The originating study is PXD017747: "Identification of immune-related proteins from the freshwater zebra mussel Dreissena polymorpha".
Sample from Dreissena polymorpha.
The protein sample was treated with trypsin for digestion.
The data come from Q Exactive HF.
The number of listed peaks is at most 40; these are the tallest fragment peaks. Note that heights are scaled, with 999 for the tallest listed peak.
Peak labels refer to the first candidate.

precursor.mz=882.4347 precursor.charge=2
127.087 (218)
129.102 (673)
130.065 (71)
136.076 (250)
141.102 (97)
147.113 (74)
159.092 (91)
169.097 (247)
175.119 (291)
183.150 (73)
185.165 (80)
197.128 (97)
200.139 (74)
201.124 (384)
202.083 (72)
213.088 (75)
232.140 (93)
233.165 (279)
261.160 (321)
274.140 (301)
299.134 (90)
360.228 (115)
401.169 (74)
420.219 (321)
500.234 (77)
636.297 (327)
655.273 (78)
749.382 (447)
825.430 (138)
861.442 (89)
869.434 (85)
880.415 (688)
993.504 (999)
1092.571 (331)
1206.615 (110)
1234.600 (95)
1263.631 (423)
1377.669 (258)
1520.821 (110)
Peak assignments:
* 175.119 = y1
* 420.219 = y4
* 636.297 = y6
* 749.382 = y7
* 880.415 = y8
* 993.504 = y9
* 1092.571 = y10
* 1206.615 = y11
* 1263.631 = y12
* 1377.669 = y13
* 655.273 = b7-NH3
* 201.124 = IS internal
* 202.083 = SN internal
First choice: ADISNGNVLMLTDSSAR (99%)
Monoisotopic mass: 1762.8520 Da | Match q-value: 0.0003 | Protein: ELMO domain-containing protein (DPMN_175949, A0A9D4E635) | Protein positions: 60-76 | Residues the ladder does not order: A1-S4, T12-D13, S14-A16